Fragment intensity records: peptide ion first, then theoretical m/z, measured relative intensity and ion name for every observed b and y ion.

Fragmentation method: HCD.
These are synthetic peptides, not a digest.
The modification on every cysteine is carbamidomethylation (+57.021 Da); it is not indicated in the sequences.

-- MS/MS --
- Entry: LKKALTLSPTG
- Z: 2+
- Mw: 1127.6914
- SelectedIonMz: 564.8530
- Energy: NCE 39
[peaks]
177.087 [22] [y2], 242.186 [11] [b2], 274.140 [100] [y3], 328.229 [2] [b6^2], 361.172 [14] [y4], 370.281 [3] [b3], 428.287 [2] [b8^2], 441.318 [9] [b4], 476.813 [3] [b9^2], 508.311 [1] [y10^2],
554.402 [6] [b5], 575.304 [1] [y6], 655.450 [8] [b6], 768.534 [4] [b7], 855.566 [11] [b8], 887.520 [2] [y9], 1015.615 [1] [y10]

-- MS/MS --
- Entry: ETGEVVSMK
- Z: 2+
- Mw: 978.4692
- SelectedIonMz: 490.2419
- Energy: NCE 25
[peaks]
147.113 [17] [y1], 231.098 [14] [b2], 232.631 [1] [y4^2], 278.153 [12] [y2], 282.165 [2] [y5^2], 288.119 [3] [b3], 346.686 [1] [y6^2], 365.185 [100] [y3], 375.197 [7] [y7^2], 417.162 [2] [b4],
425.721 [8] [y8^2], 464.254 [91] [y4], 516.230 [1] [b5], 563.322 [94] [y5], 615.298 [1] [b6], 692.365 [10] [y6], 702.330 [1] [b7], 749.386 [62] [y7], 850.434 [5] [y8]

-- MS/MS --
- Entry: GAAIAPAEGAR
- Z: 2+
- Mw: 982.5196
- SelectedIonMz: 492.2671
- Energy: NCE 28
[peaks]
129.066 [8] [b2], 175.119 [2] [y1], 200.103 [46] [b3], 246.156 [1] [y2], 252.132 [1] [y5^2], 300.659 [29] [y6^2], 303.178 [5] [y3], 313.187 [19] [b4], 336.177 [11] [y7^2], 384.224 [10] [b5],
392.719 [1] [y8^2], 428.238 [1] [y9^2], 432.220 [1] [y4], 481.277 [1] [b6], 503.257 [3] [y5], 600.310 [100] [y6], 671.347 [68] [y7], 681.357 [1] [b8], 784.431 [10] [y8], 855.468 [3] [y9]

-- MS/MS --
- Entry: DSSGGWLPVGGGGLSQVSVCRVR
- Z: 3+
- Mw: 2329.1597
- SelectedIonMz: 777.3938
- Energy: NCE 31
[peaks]
175.119 [3] [y1], 203.066 [1] [b2], 404.141 [3] [b5], 545.793 [1] [y9^2], 590.221 [7] [b6], 687.867 [1] [y13^2], 689.388 [1] [y5], 703.305 [6] [b7], 716.378 [9] [y14^2], 765.912 [2] [y15^2],
814.438 [100] [y16^2], 870.981 [19] [y17^2], 964.020 [3] [y18^2], 992.531 [3] [y19^2], 1021.042 [2] [y20^2], 1064.558 [1] [y21^2]

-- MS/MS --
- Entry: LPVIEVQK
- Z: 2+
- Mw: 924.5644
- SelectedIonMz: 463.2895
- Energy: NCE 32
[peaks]
147.113 [31] [y1], 211.144 [15] [b2], 275.171 [7] [y2], 310.213 [8] [b3], 358.221 [10] [y6^2], 374.240 [6] [y3], 406.747 [100] [y7^2], 503.282 [13] [y4], 616.366 [36] [y5], 715.435 [28] [y6],
812.488 [14] [y7]

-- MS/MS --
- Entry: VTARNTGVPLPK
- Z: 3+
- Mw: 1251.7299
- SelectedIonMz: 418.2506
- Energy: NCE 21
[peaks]
147.113 [1] [y1], 201.123 [9] [b2], 227.655 [19] [y4^2], 244.166 [24] [y2], 277.189 [1] [y5^2], 322.180 [1] [b6^2], 350.690 [9] [b7^2], 357.250 [1] [y3], 400.225 [3] [b8^2], 448.751 [1] [b9^2],
454.302 [44] [y4], 491.296 [2] [y9^2], 526.814 [70] [y10^2], 542.305 [1] [b5], 553.371 [2] [y5], 577.338 [100] [y11^2], 610.392 [4] [y6], 643.352 [1] [b6], 700.374 [32] [b7], 799.442 [11] [b8]

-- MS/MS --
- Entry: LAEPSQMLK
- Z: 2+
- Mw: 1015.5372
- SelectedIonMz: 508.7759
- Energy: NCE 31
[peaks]
147.113 [8] [y1], 185.128 [64] [b2], 260.197 [7] [y2], 303.668 [1] [y5^2], 314.171 [8] [b3], 352.194 [14] [y6^2], 391.237 [10] [y3], 519.296 [5] [y4], 606.328 [12] [y5], 703.381 [100] [y6],
757.355 [2] [b7], 832.423 [27] [y7], 903.460 [27] [y8]

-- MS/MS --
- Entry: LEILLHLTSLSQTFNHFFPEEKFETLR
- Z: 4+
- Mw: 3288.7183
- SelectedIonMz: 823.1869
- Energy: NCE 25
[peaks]
175.119 [11] [y1], 243.134 [41] [b2], 356.218 [41] [b3], 397.232 [12] [y6^2], 461.753 [54] [y7^2], 469.302 [39] [b4], 518.293 [17] [y4], 574.801 [24] [y9^2], 582.386 [17] [b5], 647.988 [14] [y15^3],
648.335 [17] [y10^2], 665.362 [43] [y5], 719.445 [22] [b6], 719.685 [20] [y17^3], 721.869 [14] [y11^2], 757.380 [14] [y18^3], 786.390 [23] [y19^3], 790.399 [22] [y12^2], 820.073 [26] [y20^3], 832.529 [12] [b7],
847.420 [17] [y13^2], 855.975 [9] [b15^2], 857.767 [33] [y21^3], 903.454 [100] [y22^3], 920.954 [21] [y14^2], 941.148 [40] [y23^3], 971.478 [23] [y15^2], 1016.538 [35] [y25^3], 1035.508 [14] [y16^2], 1071.573 [31] [b18^2],
1148.595 [11] [y9], 1184.620 [25] [b20^2], 1249.142 [16] [b21^2]

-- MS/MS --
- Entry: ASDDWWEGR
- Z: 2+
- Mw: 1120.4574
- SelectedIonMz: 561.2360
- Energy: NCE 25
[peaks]
159.076 [38] [b2], 175.119 [4] [y1], 232.140 [34] [y2], 274.103 [9] [b3], 361.183 [49] [y3], 367.174 [6] [y5^2], 389.130 [26] [b4], 482.201 [6] [y7^2], 525.717 [17] [y8^2], 547.262 [100] [y4],
575.210 [28] [b5], 733.342 [58] [y5], 761.289 [9] [b6], 848.369 [44] [y6], 890.332 [4] [b7], 963.396 [73] [y7], 1050.427 [16] [y8]

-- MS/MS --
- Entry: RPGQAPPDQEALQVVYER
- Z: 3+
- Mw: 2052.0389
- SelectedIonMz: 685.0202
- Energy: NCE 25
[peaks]
175.119 [10] [y1], 304.162 [13] [y2], 304.169 [13] [b6^2], 410.209 [3] [b8^2], 453.756 [4] [y7^2], 467.225 [28] [y3], 474.238 [26] [b9^2], 510.278 [35] [b5], 538.760 [61] [b10^2], 566.293 [53] [y4],
574.278 [100] [b11^2], 630.820 [56] [b12^2], 665.362 [57] [y5], 694.849 [39] [b13^2], 744.384 [41] [b14^2], 772.391 [20] [y13^2], 793.420 [68] [y6], 793.918 [4] [b15^2], 819.411 [16] [b8], 906.504 [36] [y7],
947.469 [11] [b9], 977.541 [20] [y8], 1076.512 [5] [b10], 1106.584 [12] [y9], 1147.549 [18] [b11], 1260.633 [11] [b12]

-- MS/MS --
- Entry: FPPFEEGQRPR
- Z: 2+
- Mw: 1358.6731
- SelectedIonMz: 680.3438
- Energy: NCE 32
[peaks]
175.119 [5] [y1], 245.128 [24] [b2], 272.172 [13] [y2], 558.283 [39] [y9^2], 606.810 [100] [y10^2], 613.353 [10] [y5], 742.395 [10] [y6], 1018.506 [7] [y8], 1088.516 [7] [b9], 1115.559 [56] [y9]

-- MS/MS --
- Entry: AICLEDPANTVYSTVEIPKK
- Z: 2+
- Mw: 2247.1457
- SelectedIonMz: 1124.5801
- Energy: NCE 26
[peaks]
275.208 [3] [y2], 345.159 [59] [b3], 372.261 [100] [y3], 458.243 [21] [b4], 485.345 [14] [y4], 587.286 [21] [b5], 614.387 [16] [y5], 702.313 [49] [b6], 814.503 [4] [y7], 870.403 [7] [b8],
901.535 [14] [y8], 1032.520 [7] [y18^2], 1064.599 [22] [y9], 1085.493 [4] [b10], 1264.715 [6] [y11]

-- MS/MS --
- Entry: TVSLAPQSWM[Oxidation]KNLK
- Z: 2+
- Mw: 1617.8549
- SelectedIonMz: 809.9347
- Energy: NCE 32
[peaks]
147.113 [10] [y1], 201.123 [46] [b2], 260.197 [5] [y2], 288.155 [32] [b3], 374.240 [3] [y3], 401.239 [12] [b4], 472.277 [8] [b5], 502.335 [6] [y4], 574.300 [61] [y9^2], 609.819 [16] [y10^2],
649.370 [5] [y5], 666.361 [6] [y11^2], 709.877 [22] [y12^2], 759.411 [2] [y13^2], 835.449 [3] [y6], 922.482 [15] [y7], 1050.540 [2] [y8], 1147.593 [100] [y9], 1218.630 [22] [y10], 1331.714 [5] [y11],
1418.746 [9] [y12]